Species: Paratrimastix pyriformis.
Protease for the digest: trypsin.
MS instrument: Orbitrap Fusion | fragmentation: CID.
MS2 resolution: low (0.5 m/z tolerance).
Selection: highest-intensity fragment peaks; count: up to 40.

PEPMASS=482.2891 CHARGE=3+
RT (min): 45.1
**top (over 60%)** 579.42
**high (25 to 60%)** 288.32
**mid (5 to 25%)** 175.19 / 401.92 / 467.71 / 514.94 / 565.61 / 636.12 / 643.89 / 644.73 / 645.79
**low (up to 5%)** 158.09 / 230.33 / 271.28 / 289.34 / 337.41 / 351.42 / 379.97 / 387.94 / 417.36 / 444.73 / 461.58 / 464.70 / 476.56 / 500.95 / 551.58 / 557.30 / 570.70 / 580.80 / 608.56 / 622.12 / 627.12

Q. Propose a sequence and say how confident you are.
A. [TMT6plex]-NK[TMT6plex]TPEEIR
Certainty: 99%
Other possibilities: none close

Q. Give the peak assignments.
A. 175.19 -> y1 | 288.32 -> y2 | 351.42 -> b2^2 | 401.92 -> b3^2 | 417.36 -> y3 | 476.56 -> p-H2O^3 | 514.94 -> b5^2 | 579.42 -> b6^2 | 636.12 -> b7^2

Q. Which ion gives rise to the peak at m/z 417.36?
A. At m/z 417.36 the ion is y3, which denotes the last 3 residues (EIR), charge 1+.

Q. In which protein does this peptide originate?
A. WSKP1 protein (PAPYR_6007, A0ABQ8UGE2), residues 134 to 141.

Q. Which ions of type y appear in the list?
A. y1, y2 and y3.